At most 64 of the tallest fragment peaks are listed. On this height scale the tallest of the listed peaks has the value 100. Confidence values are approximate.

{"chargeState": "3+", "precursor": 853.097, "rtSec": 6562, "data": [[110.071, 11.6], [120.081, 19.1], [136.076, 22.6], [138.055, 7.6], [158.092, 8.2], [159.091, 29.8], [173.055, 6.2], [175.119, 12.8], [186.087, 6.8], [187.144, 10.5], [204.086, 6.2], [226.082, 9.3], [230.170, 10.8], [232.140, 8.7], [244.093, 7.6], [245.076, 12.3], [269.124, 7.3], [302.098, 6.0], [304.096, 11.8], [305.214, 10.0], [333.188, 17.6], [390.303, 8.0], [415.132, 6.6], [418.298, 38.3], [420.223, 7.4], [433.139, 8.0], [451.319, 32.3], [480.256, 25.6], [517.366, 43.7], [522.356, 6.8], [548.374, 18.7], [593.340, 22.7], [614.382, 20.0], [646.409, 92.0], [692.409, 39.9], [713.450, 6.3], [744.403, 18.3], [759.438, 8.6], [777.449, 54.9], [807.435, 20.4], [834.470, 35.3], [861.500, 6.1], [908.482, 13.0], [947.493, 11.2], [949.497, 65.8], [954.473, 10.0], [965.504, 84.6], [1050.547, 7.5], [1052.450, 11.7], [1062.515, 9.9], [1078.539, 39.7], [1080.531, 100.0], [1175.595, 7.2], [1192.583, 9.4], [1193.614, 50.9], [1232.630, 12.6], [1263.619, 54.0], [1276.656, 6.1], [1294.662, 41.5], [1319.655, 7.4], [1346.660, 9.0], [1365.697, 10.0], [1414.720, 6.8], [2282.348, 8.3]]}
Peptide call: (tmtpro)-IVEMGDENATLDGTDVLFTGR, almost certain
Chemical formula: C103[13C]7H178N26[15N]2O39S
Theoretical neutral mass: 2556.2702 Da
Share of listed intensity explained: 79%
Bonds covered: 20 of 20
Protein's organism: Rattus norvegicus
Stretches of unproven order: none
Fragment annotation: 175.119 [y(1)] | 232.140 [y(2)] | 333.188 [y(3)] | 480.256 [y(4)] | 593.340 [y(5)] | 692.409 [y(6)] | 807.435 [y(7)] | 908.482 [y(8)] | 965.504 [y(9)] | 1080.531 [y(10)] | 1193.614 [y(11)] | 1294.662 [y(12)] | 1365.697 [y(13)] | 418.298 [b(1)] | 517.366 [b(2)] | 646.409 [b(3)] | 777.449 [b(4)] | 834.470 [b(5)] | 949.497 [b(6)] | 1078.539 [b(7)] | 1192.583 [b(8)] | 1263.619 [b(9)] | 158.092 [y(1)-NH3] | 947.493 [y(9)-H2O] | 1062.515 [y(10)-H2O] | 1175.595 [y(11)-H2O] | 1276.656 [y(12)-H2O] | 759.438 [b(4)-H2O] | 1346.660 [b(10)-H2O] | 390.303 [a(1)] | 1050.547 [a(7)] | 173.055 [internal GD] | 186.087 [internal NA] | 226.082 [internal EN-H2O] | 244.093 [internal EN] | 245.076 [internal DE] | 302.098 [internal GDE] | 304.096 [internal MGD] | 433.139 [internal EMGD] | 120.081 [F immonium] | 305.214 [tag ion]

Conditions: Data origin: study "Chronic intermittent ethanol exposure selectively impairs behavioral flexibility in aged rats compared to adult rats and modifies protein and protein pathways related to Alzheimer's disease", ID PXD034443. The sample was prepared from Rattus norvegicus. Sample details: material: hippocampus; time: young adult (8 weeks old at start); extract: phosphopeptide enrichment; tmt mix: ethanol gavage and water gavage rats; fraction: 3. Protein cleavage by trypsin. The instrument used was Q Exactive HF.